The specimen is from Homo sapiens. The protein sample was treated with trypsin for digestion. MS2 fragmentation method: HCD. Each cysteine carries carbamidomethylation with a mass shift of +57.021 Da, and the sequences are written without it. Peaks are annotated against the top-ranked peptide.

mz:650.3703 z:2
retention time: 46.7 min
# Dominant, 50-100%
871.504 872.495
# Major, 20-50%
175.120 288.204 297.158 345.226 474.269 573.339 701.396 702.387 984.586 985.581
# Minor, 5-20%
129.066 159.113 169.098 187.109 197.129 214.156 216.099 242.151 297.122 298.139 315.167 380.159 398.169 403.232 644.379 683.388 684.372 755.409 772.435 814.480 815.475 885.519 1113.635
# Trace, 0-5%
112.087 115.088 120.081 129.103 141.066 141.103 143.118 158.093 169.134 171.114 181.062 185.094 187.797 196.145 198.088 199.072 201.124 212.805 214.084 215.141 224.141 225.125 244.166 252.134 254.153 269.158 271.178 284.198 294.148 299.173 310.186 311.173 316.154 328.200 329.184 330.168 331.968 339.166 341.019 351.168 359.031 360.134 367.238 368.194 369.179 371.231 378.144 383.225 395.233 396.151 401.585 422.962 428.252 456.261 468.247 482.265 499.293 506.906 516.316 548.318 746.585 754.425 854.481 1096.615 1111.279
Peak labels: y1 175.120, y2 288.204, y3 345.226, y4 474.269, y5 573.339, y6 702.387, y7 815.475, y8 872.495, y9 985.581, y10 1113.635, b2 187.109, b3 315.167, b4 428.252, y1-NH3 158.093, y2-NH3 271.178, y3-NH3 328.200, y4-H2O 456.261, y6-H2O 684.372, y8-H2O 854.481, y10-NH3 1096.615, y10-H2O(2+) 548.318, b2-H2O 169.098, b3-H2O 297.158, b3-NH3 298.139, b5-NH3 468.247, a2 159.113, internal LG-CO 143.118, internal LG 171.114, internal SQ-H2O 198.088, internal QL-CO 214.156, internal SQ 216.099, internal QL 242.151, internal LGL 284.198, internal QLG 299.173, internal SQL-H2O 311.173, internal SQL 329.184, R-NH3 immonium 112.087
Proposed peptide: VSQLGLQ(deam)VEGLR [likely, 70%]; alternatively VSQ(deam)LGLQVEGLR [long shot, 25%]
Protein match: Leucine-rich repeat-containing protein 45 (LRRC45, Q96CN5); Organism: Homo sapiens; Precursor neutral mass: 1298.726 Da